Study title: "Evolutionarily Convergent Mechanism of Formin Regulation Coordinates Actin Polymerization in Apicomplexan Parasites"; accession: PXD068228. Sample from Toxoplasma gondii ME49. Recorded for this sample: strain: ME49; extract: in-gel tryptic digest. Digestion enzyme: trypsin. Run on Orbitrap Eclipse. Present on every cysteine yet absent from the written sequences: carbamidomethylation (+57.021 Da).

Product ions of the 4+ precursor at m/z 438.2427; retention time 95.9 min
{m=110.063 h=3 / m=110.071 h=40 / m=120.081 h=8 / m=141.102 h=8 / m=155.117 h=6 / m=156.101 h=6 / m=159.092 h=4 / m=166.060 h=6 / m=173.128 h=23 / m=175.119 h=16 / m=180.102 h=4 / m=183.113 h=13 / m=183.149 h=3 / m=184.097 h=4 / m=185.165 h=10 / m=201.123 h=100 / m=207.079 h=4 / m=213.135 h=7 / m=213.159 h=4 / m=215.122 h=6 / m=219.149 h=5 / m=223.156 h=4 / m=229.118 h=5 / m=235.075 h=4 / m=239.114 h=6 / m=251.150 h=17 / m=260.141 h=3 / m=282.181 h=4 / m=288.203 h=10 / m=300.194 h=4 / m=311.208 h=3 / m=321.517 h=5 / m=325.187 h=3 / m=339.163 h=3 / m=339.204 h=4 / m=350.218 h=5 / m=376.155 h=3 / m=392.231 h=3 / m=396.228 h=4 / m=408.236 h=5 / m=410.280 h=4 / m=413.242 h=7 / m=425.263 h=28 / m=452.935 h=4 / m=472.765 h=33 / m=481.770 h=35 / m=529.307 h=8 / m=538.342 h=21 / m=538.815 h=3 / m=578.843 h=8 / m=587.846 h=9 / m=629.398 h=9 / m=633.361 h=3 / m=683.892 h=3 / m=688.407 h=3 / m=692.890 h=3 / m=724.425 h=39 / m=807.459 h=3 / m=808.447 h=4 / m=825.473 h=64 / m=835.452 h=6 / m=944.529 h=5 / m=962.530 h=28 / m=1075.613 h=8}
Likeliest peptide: DLM(ox)SLVIHTWIHIR (prob. 0.99)
PTMs: oxidation on M3 | Calculated monoisotopic mass: 1748.9396 Da | Mass error: +1.2 ppm | Matched intensity: 78% | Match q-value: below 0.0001 | Species: Toxoplasma gondii | Measured neutral mass: 1748.942 Da | Order not shown by the fragments: D1-L2, S4-L5
Fragment assignments:
{m=110.063 h=3 = unknown / m=110.071 h=40 = imm. H / m=120.081 h=8 = unknown / m=141.102 h=8 = unknown / m=155.117 h=6 = unknown / m=156.101 h=6 = unknown / m=159.092 h=4 = imm. W / m=166.060 h=6 = unknown / m=173.128 h=23 = unknown / m=175.119 h=16 = y1 / m=180.102 h=4 = unknown / m=183.113 h=13 = unknown / m=183.149 h=3 = unknown / m=184.097 h=4 = unknown / m=185.165 h=10 = internal LV-CO / m=201.123 h=100 = a2 / m=207.079 h=4 = internal M(ox)S-CO / m=213.135 h=7 = y3 2+ / m=213.159 h=4 = internal LV / m=215.122 h=6 = unknown / m=219.149 h=5 = unknown / m=223.156 h=4 = internal IH-CO / m=229.118 h=5 = b2 / m=235.075 h=4 = internal M(ox)S / m=239.114 h=6 = internal HT / m=251.150 h=17 = internal IH / m=260.141 h=3 = unknown / m=282.181 h=4 = internal SLV-H2O / m=288.203 h=10 = y2 / m=300.194 h=4 = internal SLV / m=311.208 h=3 = unknown / m=321.517 h=5 = y7 3+ / m=325.187 h=3 = unknown / m=339.163 h=3 = unknown / m=339.204 h=4 = unknown / m=350.218 h=5 = internal VIH / m=376.155 h=3 = b3 / m=392.231 h=3 = y9 3+ / m=396.228 h=4 = unknown / m=408.236 h=5 = y3-NH3 / m=410.280 h=4 = unknown / m=413.242 h=7 = y6 2+ / m=425.263 h=28 = y3 / m=452.935 h=4 = unknown / m=472.765 h=33 = y7-H2O 2+ / m=481.770 h=35 = y7 2+ / m=529.307 h=8 = y8-H2O 2+ / m=538.342 h=21 = y4 / m=538.815 h=3 = unknown / m=578.843 h=8 = y9-H2O 2+ / m=587.846 h=9 = y9 2+ / m=629.398 h=9 = unknown / m=633.361 h=3 = unknown / m=683.892 h=3 = unknown / m=688.407 h=3 = unknown / m=692.890 h=3 = unknown / m=724.425 h=39 = y5 / m=807.459 h=3 = y6-H2O / m=808.447 h=4 = y6-NH3 / m=825.473 h=64 = y6 / m=835.452 h=6 = unknown / m=944.529 h=5 = y7-H2O / m=962.530 h=28 = y7 / m=1075.613 h=8 = y8}